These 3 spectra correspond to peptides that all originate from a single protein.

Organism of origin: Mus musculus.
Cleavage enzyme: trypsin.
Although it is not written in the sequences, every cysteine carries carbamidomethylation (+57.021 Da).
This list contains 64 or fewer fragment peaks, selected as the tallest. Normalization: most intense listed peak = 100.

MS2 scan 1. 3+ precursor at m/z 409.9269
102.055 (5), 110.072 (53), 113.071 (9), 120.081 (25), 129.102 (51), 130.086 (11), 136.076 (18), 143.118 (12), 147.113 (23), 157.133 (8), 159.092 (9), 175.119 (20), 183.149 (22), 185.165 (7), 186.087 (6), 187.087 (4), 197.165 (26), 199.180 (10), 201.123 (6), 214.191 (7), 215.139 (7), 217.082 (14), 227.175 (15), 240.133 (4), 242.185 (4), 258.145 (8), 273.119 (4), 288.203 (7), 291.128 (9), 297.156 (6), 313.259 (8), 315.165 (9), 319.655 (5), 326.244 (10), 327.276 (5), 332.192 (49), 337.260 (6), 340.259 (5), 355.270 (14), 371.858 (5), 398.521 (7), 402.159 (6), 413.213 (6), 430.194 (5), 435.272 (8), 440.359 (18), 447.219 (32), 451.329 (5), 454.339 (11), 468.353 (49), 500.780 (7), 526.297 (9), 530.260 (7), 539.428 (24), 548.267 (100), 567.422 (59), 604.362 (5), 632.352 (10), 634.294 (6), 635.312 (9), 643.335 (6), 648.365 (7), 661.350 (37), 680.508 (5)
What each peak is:
147.113,y1 +K
332.192,y3 +GQ
447.219,y4 +D
548.267,y5 +T
661.350,y6 +I
242.185,b2 +KI
355.270,b3 +L
468.353,b4 +I
567.422,b5 +V
680.508,b6 +I
129.102,y1-H2O
130.086,y1-NH3
258.145,y2-NH3
315.165,y3-NH3
430.194,y4-NH3
530.260,y5-H2O
643.335,y6-H2O
337.260,b3-H2O
451.329,b4-NH3
214.191,a2
327.276,a3
440.359,a4
539.428,a5
186.087,internal GQ
199.180,internal IL-CO
215.139,internal IT
217.082,internal TD
227.175,internal IL
326.244,internal LIV
340.259,internal ILI
402.159,internal TDGQ
Putative peptide: KILIVITDGQK - very strong, 99%

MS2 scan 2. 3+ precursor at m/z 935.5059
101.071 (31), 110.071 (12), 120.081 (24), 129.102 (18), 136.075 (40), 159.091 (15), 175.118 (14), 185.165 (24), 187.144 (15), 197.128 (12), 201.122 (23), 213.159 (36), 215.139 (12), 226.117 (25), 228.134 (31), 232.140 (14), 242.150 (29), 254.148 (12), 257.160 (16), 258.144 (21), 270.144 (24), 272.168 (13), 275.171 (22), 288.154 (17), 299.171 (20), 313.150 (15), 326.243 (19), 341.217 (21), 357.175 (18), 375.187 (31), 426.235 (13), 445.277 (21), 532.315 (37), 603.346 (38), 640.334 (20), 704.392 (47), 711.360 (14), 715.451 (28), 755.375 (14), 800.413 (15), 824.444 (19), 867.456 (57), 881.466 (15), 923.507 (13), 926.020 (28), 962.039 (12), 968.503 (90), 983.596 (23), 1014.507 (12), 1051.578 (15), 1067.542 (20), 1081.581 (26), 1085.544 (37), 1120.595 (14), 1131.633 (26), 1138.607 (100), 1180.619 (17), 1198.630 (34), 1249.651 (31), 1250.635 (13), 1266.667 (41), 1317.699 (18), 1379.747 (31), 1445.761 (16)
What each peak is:
275.171,y2 +QK
445.277,y4 +GI
603.346,y6 +AS
704.392,y7 +T
867.456,y8 +Y
968.503,y9 +T
1081.581,y10 +L
1138.607,y11 +G
1266.667,y12 +Q
1379.747,y13 +L
288.154,b3 +SSL
375.187,b4 +S
800.413,b8
1014.507,b10 +VD
1085.544,b11 +A
1198.630,b12 +I
129.102,y1-H2O
257.160,y2-H2O
258.144,y2-NH3
1120.595,y11-H2O
1249.651,y12-NH3
270.144,b3-H2O
357.175,b4-H2O
881.466,b9-H2O
1067.542,b11-H2O
1180.619,b12-H2O
185.165,internal LV-CO
187.144,internal LT-CO
197.128,internal LT-H2O
201.122,internal SL
213.159,internal LV
215.139,internal LT
226.117,internal PQ
228.134,internal VQ
242.150,internal QL
299.171,internal LQG
313.150,internal SPQ
341.217,internal IVQ
426.235,internal LSPQ
101.071,imm Q
136.075,imm Y
Putative peptide: SSLSPQSLVDAIVQLQGLTYTASGIQK - very strong, 99%

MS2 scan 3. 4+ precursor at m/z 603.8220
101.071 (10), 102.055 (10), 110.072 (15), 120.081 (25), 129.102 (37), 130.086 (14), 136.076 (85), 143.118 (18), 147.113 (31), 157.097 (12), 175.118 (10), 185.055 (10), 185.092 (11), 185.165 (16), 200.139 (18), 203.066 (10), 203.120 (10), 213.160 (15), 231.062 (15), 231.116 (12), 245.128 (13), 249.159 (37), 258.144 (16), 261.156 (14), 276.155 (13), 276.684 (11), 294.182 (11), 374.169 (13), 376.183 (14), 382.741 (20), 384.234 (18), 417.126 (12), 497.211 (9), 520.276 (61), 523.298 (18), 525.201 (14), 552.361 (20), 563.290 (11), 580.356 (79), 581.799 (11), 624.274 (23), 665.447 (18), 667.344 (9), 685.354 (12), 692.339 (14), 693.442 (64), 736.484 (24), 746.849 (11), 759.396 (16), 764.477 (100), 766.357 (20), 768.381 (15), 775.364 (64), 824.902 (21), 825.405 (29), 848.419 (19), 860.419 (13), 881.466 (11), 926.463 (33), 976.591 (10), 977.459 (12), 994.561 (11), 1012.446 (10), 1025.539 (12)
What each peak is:
147.113,y1 +K
276.155,y2 +E
520.276,y4 +PF
667.344,y5 +F
825.405,y7 +AS
926.463,y8 +T
1025.539,y9 +V
581.799,y10²⁺ +H
746.849,y13²⁺ +SQD
775.364,y14²⁺ +G
824.902,y15²⁺ +V
860.419,y16²⁺ +A
384.234,b3 +NLR
580.356,b5 +PV
693.442,b6 +L
764.477,b7 +A
382.741,b7²⁺
129.102,y1-H2O
130.086,y1-NH3
258.144,y2-H2O
766.357,y14-H2O²⁺
200.139,a2
552.361,a5
665.447,a6
736.484,a7
157.097,internal VG
185.165,internal VL-CO
213.160,internal VL
245.128,internal FP
374.169,internal PFE
101.071,imm Q
102.055,imm E
110.072,imm H
120.081,imm F
Putative peptide: NLRPVLAVGSQDHVTASFPFEK - very strong, 99%

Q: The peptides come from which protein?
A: Integrin alpha-D (Itgad, Q3V0T4).

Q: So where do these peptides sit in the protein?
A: SSLSPQSLVDAIVQLQGLTYTASGIQK (216-242), KILIVITDGQK (260-270), NLRPVLAVGSQDHVTASFPFEK (753-774).

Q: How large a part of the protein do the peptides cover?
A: Sequence coverage is 5% (60 of 1168 residues).